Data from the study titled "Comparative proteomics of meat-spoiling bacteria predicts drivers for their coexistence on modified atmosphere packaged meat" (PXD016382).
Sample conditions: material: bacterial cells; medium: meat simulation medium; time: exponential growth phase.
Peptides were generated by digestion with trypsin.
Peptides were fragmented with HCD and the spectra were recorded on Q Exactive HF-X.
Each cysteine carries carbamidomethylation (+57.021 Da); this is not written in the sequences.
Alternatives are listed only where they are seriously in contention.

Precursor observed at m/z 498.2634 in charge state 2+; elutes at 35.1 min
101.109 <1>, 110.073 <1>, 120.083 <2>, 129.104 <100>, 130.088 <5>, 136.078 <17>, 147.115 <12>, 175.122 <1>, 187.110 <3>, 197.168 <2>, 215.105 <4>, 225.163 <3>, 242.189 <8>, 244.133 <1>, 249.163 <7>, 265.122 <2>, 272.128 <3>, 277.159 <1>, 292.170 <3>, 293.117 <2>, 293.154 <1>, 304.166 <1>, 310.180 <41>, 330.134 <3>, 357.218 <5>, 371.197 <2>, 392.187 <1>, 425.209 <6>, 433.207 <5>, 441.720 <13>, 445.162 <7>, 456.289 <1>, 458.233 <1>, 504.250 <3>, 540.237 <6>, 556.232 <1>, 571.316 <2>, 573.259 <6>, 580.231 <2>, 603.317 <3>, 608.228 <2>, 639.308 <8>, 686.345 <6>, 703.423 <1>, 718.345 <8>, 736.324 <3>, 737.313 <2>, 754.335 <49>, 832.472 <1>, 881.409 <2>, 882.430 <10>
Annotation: 147.115 y1, 310.180 y2, 425.209 y3, 540.237 y4, 639.308 y5, 754.335 y6, 882.430 y7, 441.720 y7^2, 242.189 b2, 357.218 b3, 456.289 b4, 571.316 b5, 686.345 b6, 129.104 y1-H2O, 130.088 y1-NH3, 292.170 y2-H2O, 293.154 y2-NH3, 736.324 y6-H2O, 737.313 y6-NH3, 433.207 y7-NH3^2, 225.163 b2-NH3, 277.159 b5-H2O^2, 187.110 int(DV-CO), 215.105 int(DV), 244.133 int(KD), 330.134 int(DVD), 445.162 int(DVDD), 458.233 int(KDVD), 101.109 immonium K, 136.078 immonium Y
Proposed peptides:
  LKDVDDYK | 0.99
Formula: C44H70N10O16; Calculated monoisotopic mass: 994.4971 Da; Bond coverage: 7 of 7; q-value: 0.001; Protein: BMP family protein (RAK27_06530, A0AAW9JUP6); Taxon: Carnobacterium maltaromaticum; Precursor neutral mass: 994.512 Da; Residues whose order the peaks leave open: none